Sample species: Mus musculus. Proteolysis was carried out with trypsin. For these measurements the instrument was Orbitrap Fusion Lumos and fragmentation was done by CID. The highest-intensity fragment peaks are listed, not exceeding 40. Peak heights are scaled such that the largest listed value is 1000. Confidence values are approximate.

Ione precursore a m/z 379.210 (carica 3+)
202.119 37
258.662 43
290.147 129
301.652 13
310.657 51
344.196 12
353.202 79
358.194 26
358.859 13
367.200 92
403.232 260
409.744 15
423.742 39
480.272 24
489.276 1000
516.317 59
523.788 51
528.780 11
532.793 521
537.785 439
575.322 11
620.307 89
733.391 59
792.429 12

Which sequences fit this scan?
1) ASGKFELLDR (prob. 0.99)

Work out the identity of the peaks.
202.12 [y3^2], 258.66 [y4^2], 290.15 [y2], 301.65 [b6-H2O^2], 310.66 [b6^2], 344.20 [b4], 358.19 [b7-H2O^2], 367.20 [b7^2], 403.23 [y3], 423.74 [b8^2], 480.27 [y8-H2O^2], 489.28 [y8^2], 516.32 [y4], 523.79 [y9-H2O^2], 532.79 [y9^2], 620.31 [b6], 733.39 [b7], 792.43 [y6]

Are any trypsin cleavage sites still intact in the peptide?
1 left uncut: after K4.

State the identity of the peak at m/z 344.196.
m/z 344.196 is identified as b4, representing the first 4 residues (ASGK), charge 1+.

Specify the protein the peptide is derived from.
SWI/SNF-related matrix-associated actin-dependent regulator of chromatin subfamily A member 2 (Smarca2, Q6DIC0), residues 1053 to 1062 (not unique: other genes encoding it, 1).

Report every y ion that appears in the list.
y2, y3, y4, y6, y8 and y9.